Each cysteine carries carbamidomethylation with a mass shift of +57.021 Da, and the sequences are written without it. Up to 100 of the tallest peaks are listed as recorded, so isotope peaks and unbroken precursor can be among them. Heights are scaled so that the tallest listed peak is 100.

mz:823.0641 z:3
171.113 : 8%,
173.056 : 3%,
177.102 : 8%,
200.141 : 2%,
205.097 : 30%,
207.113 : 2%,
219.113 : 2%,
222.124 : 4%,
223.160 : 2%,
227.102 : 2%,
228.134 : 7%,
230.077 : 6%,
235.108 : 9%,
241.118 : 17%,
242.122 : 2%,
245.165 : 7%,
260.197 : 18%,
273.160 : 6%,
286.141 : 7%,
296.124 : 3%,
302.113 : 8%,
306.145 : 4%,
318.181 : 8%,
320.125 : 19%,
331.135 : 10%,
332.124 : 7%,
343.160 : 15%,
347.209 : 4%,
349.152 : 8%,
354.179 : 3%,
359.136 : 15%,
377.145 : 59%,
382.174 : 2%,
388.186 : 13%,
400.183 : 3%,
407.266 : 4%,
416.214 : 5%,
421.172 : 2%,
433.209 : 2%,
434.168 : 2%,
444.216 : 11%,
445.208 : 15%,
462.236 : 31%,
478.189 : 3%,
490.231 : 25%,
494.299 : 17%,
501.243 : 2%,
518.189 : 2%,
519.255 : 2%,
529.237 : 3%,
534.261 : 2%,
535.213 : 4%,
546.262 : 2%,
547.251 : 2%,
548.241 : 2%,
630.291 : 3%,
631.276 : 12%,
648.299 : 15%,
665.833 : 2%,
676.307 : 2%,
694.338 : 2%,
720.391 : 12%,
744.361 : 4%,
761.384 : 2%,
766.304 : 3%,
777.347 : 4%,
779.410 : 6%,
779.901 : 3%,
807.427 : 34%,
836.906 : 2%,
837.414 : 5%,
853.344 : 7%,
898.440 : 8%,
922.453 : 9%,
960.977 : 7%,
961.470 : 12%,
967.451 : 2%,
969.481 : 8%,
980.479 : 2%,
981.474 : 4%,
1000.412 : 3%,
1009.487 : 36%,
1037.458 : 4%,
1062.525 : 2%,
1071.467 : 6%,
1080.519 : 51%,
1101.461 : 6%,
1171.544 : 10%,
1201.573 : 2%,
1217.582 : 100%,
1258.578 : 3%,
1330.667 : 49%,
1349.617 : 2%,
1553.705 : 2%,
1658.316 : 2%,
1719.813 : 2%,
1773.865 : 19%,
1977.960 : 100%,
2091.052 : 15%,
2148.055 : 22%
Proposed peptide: GDFGLGFTDNIIHASDSPESFIK (confident, 99%)
Modified residues: none; Molecular formula: C111H163N27O37; Monoisotopic mass: 2466.1703 Da; Explained intensity: 75%; Backbone bonds with an ion: 18 of 22; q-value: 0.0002; Source protein: Nucleoside diphosphate kinase (NVIE_029280, A0A060HUV7); Protein positions: 105-127; Observed mass: 2466.170 Da
Marked peaks: 171.113 [internal-GL], 173.056 [b(2)], 177.102 [internal-FG-CO], 200.141 [internal-NI-CO], 205.097 [internal-FG], 207.113 [internal-SF-CO], 227.102 [internal-PE], 228.134 [internal-NI], 230.077 [internal-DN], 235.108 [internal-SF], 260.197 [y(2)], 302.113 [b(3)-H2O], 306.145 [internal-GFT], 318.181 [internal-FGL], 320.125 [b(3)], 343.160 [internal-DNI], 349.152 [a(4)], 359.136 [b(4)-H2O], 377.145 [b(4)], 407.266 [y(3)], 421.172 [internal-GFTD], 433.209 [internal-DFGL], 462.236 [a(5)], 490.231 [b(5)], 494.299 [y(4)], 519.255 [a(6)], 529.237 [b(6)-H2O], 547.251 [b(6)], 665.833 [y(12)^2], 676.307 [b(7)-H2O], 694.338 [b(13)^2], 720.391 [y(6)], 779.410 [y(14)^2], 807.427 [y(7)], 836.906 [y(15)^2], 922.453 [y(8)], 960.977 [y(17)^2], 961.470 [y(17)^2 13C], 980.479 [y(18)-H2O^2], 1009.487 [y(9)], 1062.525 [y(10)-H2O], 1080.519 [y(10)], 1217.582 [y(11)], 1330.667 [y(12)], 1773.865 [y(16)], 1977.960 [y(18)], 2091.052 [y(19)], 2148.055 [y(20)]

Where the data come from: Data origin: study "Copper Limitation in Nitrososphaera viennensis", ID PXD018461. The analysed material came from Nitrososphaera viennensis EN76. Recorded for this sample: strain: EN76; material: cells; treatment: copper limitation (TETA chelator); time: 13 days; extract: TRIzol protein extract. The protein sample was treated with trypsin for digestion. Measurements were performed with Q Exactive Plus as the instrument. Charge deconvolution was applied to those fragments whose charge was readable.